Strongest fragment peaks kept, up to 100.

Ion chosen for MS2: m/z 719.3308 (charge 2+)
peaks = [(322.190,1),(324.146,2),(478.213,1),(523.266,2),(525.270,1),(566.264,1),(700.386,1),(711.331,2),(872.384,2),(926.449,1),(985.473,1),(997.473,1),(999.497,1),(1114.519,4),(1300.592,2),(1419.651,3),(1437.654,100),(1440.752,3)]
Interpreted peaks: 322.19 [y2], 523.27 [y4], 872.38 [y7], 985.47 [y8], 1114.52 [y9], 1300.59 [y10], 324.15 [b2], 566.26 [b4], 1437.65 [precursor]
Peptide call: HWEISFDSNFR (prob. 90%)
Molecular formula: C66H88N18O19 | Monoisotopic mass: 1436.6473 Da | Precursor mass error: -0.2 ppm | Matched intensity: 89% | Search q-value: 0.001 | Stretches of unproven order: S5-D7, S8-N9, F10-R11

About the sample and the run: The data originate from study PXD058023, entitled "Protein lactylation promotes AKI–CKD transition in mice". In terms of species, the sample is from Mus musculus. Proteins were digested with trypsin. Measurements were performed with timsTOF Pro as the instrument. Note that fragments of known charge are reported as if singly charged.